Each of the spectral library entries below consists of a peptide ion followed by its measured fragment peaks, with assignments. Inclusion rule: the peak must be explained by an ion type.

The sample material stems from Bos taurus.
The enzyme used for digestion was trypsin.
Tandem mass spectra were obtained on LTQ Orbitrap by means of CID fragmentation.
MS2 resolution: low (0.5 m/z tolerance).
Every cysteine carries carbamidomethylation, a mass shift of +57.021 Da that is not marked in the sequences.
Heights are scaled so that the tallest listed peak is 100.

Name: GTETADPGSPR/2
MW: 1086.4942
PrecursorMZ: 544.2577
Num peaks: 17
272.25 9 y2
359.21 9 y3
371.27 5 b4-18
389.30 5 b4
442.23 17 b5-18
460.40 11 b5
495.41 8 y5-18
513.32 100 y5
557.28 9 b6-18
575.15 21 b6
628.52 25 y6
629.41 5 y6 isotope
672.39 3 b7
699.51 12 y7
729.50 15 b8
800.70 11 y8
816.53 9 b9
Confidence: 99%

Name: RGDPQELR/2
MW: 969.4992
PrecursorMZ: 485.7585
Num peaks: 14
175.15 9 y1
197.12 2 b2-17
288.21 36 y2
311.14 3 b3-18
312.06 11 b3-17
329.18 84 b3
554.45 3 b5
642.43 100 y5
643.45 21 y5 isotope
655.38 5 a6
666.39 3 b6-17
683.37 29 b6
684.43 4 b6 isotope
796.44 12 b7
Confidence: 99%

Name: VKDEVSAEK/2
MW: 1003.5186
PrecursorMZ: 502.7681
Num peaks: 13
258.19 18 y2-18 or y5-18^2+
276.04 10 y2
417.36 8 y4-17
434.25 10 y4
453.38 46 y8^2+
533.59 8 y5
571.37 4 b5
662.57 19 y6
663.58 3 y6 isotope
759.38 3 y7-18
777.47 100 y7
778.53 18 y7 isotope
858.43 10 b8
Confidence: 99%

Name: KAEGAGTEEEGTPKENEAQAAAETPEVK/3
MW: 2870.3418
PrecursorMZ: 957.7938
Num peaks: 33
457.37 22 b5
472.41 57 y4
573.50 51 y5
598.46 16 b7-17
702.60 16 y6
773.39 26 y7
844.57 73 y8
845.59 37 y8 isotope
856.36 65 y16^2+
879.71 35 b17^2+
915.71 64 y9
916.61 26 y9 isotope
1002.39 28 b10
1003.57 19 b10 isotope
1026.62 29 y10-17
1043.58 31 y10
1049.99 37 b21^2+
1085.95 20 b22^2+
1114.62 35 y11
1115.74 21 y11 isotope
1129.18 18 y21^2+
1142.65 45 b12-18
1160.70 100 b12
1161.62 27 b12 isotope
1191.80 25 b24-18^2+
1272.48 58 y25^2+
1304.90 29 b26-18^2+
1314.03 52 b26^2+
1357.74 30 y13
1358.76 22 y13 isotope
1372.47 57 y27^2+
1487.02 25 y14
1711.77 24 y16
Confidence: 99%